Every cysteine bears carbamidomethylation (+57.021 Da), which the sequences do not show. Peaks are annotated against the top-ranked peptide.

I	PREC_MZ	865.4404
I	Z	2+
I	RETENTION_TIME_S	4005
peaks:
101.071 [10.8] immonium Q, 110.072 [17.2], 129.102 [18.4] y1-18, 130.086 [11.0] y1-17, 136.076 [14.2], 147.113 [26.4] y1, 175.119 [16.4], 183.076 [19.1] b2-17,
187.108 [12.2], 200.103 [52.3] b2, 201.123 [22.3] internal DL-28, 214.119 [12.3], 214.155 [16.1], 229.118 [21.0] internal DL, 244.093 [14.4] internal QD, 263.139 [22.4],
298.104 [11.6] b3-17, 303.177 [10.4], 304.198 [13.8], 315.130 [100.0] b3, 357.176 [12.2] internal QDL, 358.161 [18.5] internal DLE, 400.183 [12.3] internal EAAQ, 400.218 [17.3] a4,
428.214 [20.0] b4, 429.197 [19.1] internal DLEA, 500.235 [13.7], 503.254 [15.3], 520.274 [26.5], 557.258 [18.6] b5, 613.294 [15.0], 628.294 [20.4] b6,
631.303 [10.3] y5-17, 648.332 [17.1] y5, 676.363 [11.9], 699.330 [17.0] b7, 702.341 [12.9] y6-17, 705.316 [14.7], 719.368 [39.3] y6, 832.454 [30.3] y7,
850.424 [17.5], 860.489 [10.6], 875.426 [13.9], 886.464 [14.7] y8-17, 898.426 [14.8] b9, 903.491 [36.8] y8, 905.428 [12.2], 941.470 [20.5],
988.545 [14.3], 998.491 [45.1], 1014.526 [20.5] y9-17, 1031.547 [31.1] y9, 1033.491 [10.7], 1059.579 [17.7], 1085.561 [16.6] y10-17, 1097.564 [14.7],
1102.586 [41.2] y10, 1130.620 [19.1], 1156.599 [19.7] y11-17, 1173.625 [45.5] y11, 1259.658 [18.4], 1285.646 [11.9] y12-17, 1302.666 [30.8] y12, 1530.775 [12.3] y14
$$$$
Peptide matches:
1) AQDLEAAQALAQ[Deamidated]SERK [leaning, 65%]
2) AQDLEAAQALAQSER[Deamidated]K [doubtful, 30%]
The peaks do not settle the modification site.
Protein match: Unconventional myosin-Vb (MYO5B, Q9ULV0)
Residues: 1434-1449
Organism: Homo sapiens

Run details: The biological source of the sample is Homo sapiens. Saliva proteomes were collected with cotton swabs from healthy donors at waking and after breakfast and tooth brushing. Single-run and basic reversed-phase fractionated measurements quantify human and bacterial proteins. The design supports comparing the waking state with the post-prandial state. Recorded for this sample: material: saliva; clinical group: healthy; fraction: 8. Peptides were produced with trypsin as the protease. The spectra were recorded with HCD fragmentation.